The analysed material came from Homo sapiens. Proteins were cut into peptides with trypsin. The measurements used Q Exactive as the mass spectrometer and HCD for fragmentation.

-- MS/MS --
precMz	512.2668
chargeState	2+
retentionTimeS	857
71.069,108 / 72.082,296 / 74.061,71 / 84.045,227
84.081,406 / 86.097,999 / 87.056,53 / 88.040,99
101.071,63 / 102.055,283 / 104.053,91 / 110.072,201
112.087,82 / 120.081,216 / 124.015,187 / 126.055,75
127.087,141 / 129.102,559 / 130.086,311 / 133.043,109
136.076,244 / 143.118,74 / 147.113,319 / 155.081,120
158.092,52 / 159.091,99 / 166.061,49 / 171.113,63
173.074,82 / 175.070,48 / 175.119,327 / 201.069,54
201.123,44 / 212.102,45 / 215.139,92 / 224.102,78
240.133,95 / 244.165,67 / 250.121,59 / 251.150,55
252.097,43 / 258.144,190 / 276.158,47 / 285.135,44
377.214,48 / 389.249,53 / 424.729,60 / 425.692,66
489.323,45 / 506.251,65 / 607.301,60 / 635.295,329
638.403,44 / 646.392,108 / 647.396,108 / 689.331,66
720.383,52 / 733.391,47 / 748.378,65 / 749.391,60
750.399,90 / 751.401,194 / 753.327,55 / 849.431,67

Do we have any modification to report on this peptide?
None.

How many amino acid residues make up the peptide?
Peptide length = 7 residues.

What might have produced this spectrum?
RWYEIEK
Reliability: 0.90

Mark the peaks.
immonium E-H2O (84.045); immonium K-NH3 (84.081); immonium L/I (86.097); immonium E (102.055); immonium R-NH3 (112.087); y1-H2O (129.102); y1-NH3 (130.086); immonium Y (136.076); y1 (147.113); immonium W (159.091); y2-H2O (258.144); y2 (276.158); b3 (506.251); a4 (607.301); b4 (635.295); a5 (720.383); b5 (748.378)

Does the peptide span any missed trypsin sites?
1, namely after R1.

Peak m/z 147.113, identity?
m/z 147.113 represents y1, namely the last residue (K), charge 1+.

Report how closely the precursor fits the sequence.
Calculation gives m/z 512.2665, hence an error of +0.5 ppm.